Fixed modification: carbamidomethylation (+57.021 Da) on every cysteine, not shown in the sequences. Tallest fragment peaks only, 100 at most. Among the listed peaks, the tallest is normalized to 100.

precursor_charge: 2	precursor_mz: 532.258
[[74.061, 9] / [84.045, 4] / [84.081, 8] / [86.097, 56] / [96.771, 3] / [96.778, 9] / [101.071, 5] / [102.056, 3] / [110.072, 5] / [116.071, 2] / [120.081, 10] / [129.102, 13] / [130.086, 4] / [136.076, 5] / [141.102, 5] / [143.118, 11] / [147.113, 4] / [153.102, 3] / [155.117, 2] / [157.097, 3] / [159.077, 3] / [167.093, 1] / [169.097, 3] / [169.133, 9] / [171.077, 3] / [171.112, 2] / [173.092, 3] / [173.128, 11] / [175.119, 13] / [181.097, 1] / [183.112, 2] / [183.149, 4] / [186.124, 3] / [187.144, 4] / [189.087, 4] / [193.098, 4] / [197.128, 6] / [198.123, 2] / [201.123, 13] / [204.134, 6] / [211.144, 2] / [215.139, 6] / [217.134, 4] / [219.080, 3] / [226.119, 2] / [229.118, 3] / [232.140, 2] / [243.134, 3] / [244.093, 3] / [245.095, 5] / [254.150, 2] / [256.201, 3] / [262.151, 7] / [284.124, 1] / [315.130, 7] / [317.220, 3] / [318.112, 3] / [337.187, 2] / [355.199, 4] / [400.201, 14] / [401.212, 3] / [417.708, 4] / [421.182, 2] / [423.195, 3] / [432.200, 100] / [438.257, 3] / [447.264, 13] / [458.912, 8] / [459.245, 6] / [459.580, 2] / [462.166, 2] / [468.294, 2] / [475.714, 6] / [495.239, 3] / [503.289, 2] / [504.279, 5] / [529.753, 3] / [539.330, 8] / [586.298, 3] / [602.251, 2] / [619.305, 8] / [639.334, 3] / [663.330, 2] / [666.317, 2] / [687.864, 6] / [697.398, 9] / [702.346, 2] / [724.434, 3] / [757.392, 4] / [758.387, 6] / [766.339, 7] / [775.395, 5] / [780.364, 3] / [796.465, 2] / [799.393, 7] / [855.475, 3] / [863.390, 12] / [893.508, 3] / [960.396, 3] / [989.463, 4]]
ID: LSPM(+15.99)DLESR
Certainty: 0.70
Other contenders: LSPM(+15.99)DIESR, probability 0.30
The I/L forms fit the peaks equally well.
Fragment assignments (top candidate): {"imm E-H2O": 84.045, "imm L/I": 86.097, "imm E": 102.056, "a2": 173.128, "y1": 175.119, "b2-H2O": 183.112, "b2": 201.123, "y2": 262.151, "y7-CH4SO++": 400.201, "y7-H2O++": 423.195, "y7++": 432.200, "y8++": 475.714, "y4": 504.279, "PM(+15.99)DLE internal": 602.251, "y5": 619.305, "y6-CH4SO": 702.346, "y6": 766.339, "y7-CH4SO": 799.393, "y7": 863.390}

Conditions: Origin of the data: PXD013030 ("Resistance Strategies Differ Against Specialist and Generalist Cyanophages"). Sample details: organism: Synechococcus; treatment: cyanophage infection. The proteins underwent trypsin digestion. Spectra from Q Exactive, fragmentation method HCD.